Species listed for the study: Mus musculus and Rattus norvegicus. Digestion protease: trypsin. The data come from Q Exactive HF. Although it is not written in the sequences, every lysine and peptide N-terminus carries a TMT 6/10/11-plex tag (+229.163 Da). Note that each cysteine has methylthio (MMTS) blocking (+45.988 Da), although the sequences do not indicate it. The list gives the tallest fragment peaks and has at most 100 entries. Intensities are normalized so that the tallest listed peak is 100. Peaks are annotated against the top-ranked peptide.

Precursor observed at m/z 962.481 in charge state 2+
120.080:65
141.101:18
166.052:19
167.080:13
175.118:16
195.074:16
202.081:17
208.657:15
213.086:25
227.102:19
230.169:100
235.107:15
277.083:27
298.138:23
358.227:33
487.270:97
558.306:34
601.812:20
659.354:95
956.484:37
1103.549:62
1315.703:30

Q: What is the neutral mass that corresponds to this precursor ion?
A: Computed: 1922.947 Da. Method: (m/z − 1.00728) × 2.

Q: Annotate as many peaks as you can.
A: tag ion = 230.17, b2 = 487.27, b4 = 659.35, imm(F) = 120.08, b8 = 1103.55, b7 = 956.48, b3 = 558.31, b1 = 358.23, b10 = 1315.70, y2-18 = 277.08, int PEA = 298.14, y1 = 166.05, int PE = 227.10, int SN = 202.08

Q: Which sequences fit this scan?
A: QEATPEAFVLSNLEM(ox) (prob. 0.99)

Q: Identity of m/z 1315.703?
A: You are looking at b10 at m/z 1315.703, which corresponds to the first 10 residues (QEATPEAFVL), charge 1+.

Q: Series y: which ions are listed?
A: y1.

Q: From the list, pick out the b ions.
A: b1, b2, b3, b4, b7, b8 and b10.

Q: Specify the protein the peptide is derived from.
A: Mediator of DNA damage checkpoint protein 1 (Mdc1, Q5PSV9, Mus musculus), residues 1690 to 1704 (shared; other genes: 1).